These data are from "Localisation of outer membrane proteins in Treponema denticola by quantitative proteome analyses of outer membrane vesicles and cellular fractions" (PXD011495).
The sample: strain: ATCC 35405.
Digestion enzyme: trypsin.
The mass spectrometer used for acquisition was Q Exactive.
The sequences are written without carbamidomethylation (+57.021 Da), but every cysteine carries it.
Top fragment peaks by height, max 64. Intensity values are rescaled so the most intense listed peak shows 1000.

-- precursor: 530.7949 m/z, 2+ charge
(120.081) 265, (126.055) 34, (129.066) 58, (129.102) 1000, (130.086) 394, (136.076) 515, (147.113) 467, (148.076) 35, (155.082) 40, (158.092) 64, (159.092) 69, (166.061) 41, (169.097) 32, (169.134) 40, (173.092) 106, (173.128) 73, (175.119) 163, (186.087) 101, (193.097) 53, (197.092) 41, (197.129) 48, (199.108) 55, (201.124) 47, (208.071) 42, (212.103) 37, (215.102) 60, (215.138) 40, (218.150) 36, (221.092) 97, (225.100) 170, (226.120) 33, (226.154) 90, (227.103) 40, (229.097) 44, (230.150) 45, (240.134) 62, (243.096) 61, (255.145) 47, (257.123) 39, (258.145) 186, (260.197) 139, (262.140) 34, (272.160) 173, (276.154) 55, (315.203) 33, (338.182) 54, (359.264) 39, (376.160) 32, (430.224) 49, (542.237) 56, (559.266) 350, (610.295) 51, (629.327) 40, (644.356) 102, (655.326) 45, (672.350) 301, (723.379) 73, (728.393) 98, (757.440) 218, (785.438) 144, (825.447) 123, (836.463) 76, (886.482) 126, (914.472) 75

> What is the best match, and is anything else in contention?
RLCELLEK
Match confidence: 0.98
Could also be: none

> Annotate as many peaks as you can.
129.10 is y1-H2O, 147.11 is y1, 130.09 is y1-NH3, 559.27 is b4, 672.35 is b5, 757.44 is a6, 258.15 is y2-H2O, 785.44 is b6, 886.48 is y7-H2O, 644.36 is a5, 914.47 is b7, 542.24 is b4-NH3, 276.15 is y2, 430.22 is b3, 655.33 is b5-NH3